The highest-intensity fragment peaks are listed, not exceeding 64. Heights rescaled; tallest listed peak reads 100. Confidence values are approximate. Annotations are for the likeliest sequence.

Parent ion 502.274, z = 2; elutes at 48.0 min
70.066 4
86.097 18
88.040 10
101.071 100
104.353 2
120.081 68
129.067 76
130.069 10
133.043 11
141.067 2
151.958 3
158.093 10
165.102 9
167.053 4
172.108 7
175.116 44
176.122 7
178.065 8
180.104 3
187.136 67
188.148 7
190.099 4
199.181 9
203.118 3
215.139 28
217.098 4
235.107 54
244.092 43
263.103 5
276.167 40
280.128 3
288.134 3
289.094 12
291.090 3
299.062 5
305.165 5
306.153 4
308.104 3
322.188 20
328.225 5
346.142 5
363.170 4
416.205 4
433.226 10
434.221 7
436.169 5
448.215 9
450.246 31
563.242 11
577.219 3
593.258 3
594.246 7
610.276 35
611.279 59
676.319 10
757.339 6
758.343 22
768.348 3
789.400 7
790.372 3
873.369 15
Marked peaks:
175.116: y1
276.167: y2
215.139: b2
86.097: immonium L/I
563.242: y5
88.040: immonium D
158.093: y1-NH3
676.319: y6
448.215: y4
789.400: y7
328.225: b3
Plausible peptides:
* TLLIDGDTR (confidence 50%)
* TLLLDGDTR (confidence 50%)
Mass alone cannot separate the I and L versions.
Measured neutral mass: 1002.533 Da

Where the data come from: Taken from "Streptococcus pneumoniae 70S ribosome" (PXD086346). Sample: Streptococcus pneumoniae TIGR4. Sample conditions: strain: TIGR4; material: purified 70S ribosome; extract: in-gel trypsin digest, three gel slices. The sample was digested using trypsin. Mass spectrometer: Q Exactive HF.